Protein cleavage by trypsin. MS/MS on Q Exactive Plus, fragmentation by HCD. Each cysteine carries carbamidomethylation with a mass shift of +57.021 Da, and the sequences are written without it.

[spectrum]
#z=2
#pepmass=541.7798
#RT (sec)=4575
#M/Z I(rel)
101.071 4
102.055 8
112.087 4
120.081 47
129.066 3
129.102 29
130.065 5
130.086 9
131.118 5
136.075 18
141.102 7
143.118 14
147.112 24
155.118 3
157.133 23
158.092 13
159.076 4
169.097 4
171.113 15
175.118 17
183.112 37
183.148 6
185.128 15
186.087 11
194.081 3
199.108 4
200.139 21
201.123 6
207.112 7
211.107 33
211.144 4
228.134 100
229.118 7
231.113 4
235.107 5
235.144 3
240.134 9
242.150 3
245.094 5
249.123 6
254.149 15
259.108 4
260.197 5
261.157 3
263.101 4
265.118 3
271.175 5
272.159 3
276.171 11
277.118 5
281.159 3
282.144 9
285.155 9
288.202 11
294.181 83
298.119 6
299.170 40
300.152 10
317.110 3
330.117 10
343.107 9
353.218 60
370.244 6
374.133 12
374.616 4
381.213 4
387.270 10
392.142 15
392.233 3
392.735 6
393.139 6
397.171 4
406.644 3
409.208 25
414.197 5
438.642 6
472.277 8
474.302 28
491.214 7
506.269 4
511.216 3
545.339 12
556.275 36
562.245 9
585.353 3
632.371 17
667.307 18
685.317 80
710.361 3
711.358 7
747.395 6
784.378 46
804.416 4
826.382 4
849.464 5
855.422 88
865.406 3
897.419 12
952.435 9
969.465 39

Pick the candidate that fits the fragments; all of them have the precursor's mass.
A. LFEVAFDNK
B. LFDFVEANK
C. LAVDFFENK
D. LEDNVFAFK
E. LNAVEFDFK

Option E. b and y ions matched: 3 for A, 3 for B, 4 for C, 3 for D and 9 for E.

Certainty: near certain, 99%
Fragment matches: b2 (228.134); y7 (855.422); y2 (294.181); y5 (685.317); imm F (120.081); b3 (299.170); y8 (969.465); y4 (556.275); b2-17 (211.107); y1-18 (129.102); y3 (409.208); y1 (147.112); a2 (200.139); y5-18 (667.307); internal-EFD (392.142); internal-AV (171.113); internal-AV-28 (143.118); internal-NA-28 (158.092); internal-EFD-18 (374.133); y2-18 (276.171); internal-NA (186.087); internal-AVE (300.152); y1-17 (130.086); b3-17 (282.144); internal-NAV (285.155); y8-17 (952.435); imm E (102.055); internal-VEFD (491.214); internal-VE (229.118); internal-VE-28 (201.123); internal-EF-28 (249.123); internal-FD-28 (235.107); internal-NAVE (414.197); internal-EF (277.118); a3 (271.175); internal-FD (263.101); internal-EF-18 (259.108); b4-17 (381.213); b3-18 (281.159)